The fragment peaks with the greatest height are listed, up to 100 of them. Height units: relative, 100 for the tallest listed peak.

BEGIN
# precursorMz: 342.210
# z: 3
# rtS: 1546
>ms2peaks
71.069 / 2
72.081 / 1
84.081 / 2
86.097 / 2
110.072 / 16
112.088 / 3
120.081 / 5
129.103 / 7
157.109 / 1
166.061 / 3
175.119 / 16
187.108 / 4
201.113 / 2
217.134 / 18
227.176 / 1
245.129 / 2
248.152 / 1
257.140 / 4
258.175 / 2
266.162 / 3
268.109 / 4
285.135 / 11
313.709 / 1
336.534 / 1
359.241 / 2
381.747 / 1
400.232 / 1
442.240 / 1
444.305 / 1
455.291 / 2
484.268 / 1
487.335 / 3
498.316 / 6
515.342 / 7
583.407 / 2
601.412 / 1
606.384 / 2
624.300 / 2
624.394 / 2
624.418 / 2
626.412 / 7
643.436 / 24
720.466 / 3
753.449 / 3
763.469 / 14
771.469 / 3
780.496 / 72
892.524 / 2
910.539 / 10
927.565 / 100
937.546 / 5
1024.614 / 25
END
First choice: PFHKAIRR
How sure: 0.99
Also possible: none
Modifications: none
Formula: C47H77N17O9
Calculated mass: 1023.6090 Da
Share of listed intensity explained: 86%
Bonds covered: 6 of 7
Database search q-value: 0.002
Measured neutral mass: 1023.608 Da
Assigned peaks: [(84.081, "immonium K-NH3"), (86.097, "immonium L/I"), (110.072, "immonium H"), (112.088, "immonium R-NH3"), (120.081, "immonium F"), (157.109, "y1-H2O"), (175.119, "y1"), (217.134, "a2"), (245.129, "b2"), (257.140, "int FH-CO"), (258.175, "y4^2+"), (266.162, "int HK"), (285.135, "int FH"), (313.709, "y5-NH3^2+"), (336.534, "prec-NH3^3+"), (444.305, "y3"), (484.268, "int FHKA"), (498.316, "y4-NH3"), (515.342, "y4"), (626.412, "y5-NH3"), (643.436, "y5"), (763.469, "y6-NH3"), (780.496, "y6"), (910.539, "y7-NH3"), (927.565, "y7"), (1024.614, "prec")]

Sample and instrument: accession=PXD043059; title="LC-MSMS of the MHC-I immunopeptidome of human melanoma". The sample was prepared from Homo sapiens. Experimental condition: extract: MHC class I immunoprecipitated peptides. The peptides were analyzed without enzymatic digestion. These spectra were measured on orbitrap.